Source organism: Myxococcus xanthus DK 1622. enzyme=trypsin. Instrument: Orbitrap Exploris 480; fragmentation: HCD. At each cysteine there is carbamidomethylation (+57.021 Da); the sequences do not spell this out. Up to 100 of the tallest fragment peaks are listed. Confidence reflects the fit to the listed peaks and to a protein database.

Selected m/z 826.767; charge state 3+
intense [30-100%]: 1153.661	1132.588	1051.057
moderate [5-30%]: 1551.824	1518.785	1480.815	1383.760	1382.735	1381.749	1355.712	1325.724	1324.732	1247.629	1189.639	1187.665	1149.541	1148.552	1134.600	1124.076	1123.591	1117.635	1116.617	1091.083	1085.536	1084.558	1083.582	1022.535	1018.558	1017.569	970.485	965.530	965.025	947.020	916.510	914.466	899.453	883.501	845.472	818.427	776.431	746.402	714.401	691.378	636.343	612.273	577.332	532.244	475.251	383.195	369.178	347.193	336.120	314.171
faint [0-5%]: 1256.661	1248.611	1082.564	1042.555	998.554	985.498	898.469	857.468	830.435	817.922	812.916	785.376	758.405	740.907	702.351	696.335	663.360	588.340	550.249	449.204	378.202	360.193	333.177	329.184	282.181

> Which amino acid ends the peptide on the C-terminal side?
Lysine, K.

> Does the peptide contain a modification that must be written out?
Nope.

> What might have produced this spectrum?
1. TLYGDYLTAVGHAVTAVGTLQEAK	very strong

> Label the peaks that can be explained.
329.18 → y3-H2O
336.12 → internal YGD
347.19 → y3
360.19 → b3-H2O
378.20 → b3
449.20 → internal LYGD
475.25 → y4
532.24 → b5-H2O
550.25 → b5
588.34 → y5
691.38 → y14++
740.91 → y15++
746.40 → y7
776.43 → y16++
818.43 → y17-NH3++
845.47 → y8
883.50 → y18++
916.51 → y9
965.03 → y19++
965.53 → y19++ iso1
1017.57 → y10
1022.54 → y20++
1042.56 → y21-NH3++
1051.06 → y21++
1116.62 → y11
1123.59 → y22-H2O++
1124.08 → y22-NH3++
1132.59 → y22++
1187.67 → y12
1324.73 → y13
1381.75 → y14
1480.82 → y15
1551.82 → y16

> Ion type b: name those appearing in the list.
b3 and b5.

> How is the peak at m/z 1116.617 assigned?
That peak, m/z 1116.617, is y11: the last 11 residues (VTAVGTLQEAK), charge 1+.

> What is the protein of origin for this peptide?
diguanylate cyclase (MXAN_4463, Q1D3Y9), residues 15 to 38.